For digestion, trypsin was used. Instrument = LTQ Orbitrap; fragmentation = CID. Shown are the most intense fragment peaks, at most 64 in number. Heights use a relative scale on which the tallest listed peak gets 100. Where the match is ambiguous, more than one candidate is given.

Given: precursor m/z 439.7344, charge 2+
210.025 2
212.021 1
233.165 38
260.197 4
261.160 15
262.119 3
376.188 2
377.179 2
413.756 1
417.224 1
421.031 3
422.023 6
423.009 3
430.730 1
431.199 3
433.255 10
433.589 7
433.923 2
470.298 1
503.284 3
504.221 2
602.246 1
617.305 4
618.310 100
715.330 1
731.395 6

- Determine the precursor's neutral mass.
  877.454 Da, found by subtracting 1.00728 from the m/z and multiplying the difference by 2.

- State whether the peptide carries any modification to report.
  Negative.

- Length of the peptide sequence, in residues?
  Residues: 7.

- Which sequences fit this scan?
  FIDNELK - 0.85

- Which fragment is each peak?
  y(5) = 618.31, a(2) = 233.17, b(2) = 261.16, y(6) = 731.40, y(2) = 260.20, y(4) = 503.28, b(3) = 376.19, b(6)-NH3 = 715.33, b(5)-NH3 = 602.25, parent-H2O(2+) = 430.73

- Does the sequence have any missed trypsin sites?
  No.

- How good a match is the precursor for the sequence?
  The theoretical m/z is 439.7345, which gives an error of -0.3 ppm.

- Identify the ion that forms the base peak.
  The signal at m/z 618.310 is annotated y(5): the last 5 residues (DNELK), charge 1+.

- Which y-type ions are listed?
  y2, y4, y5 and y6.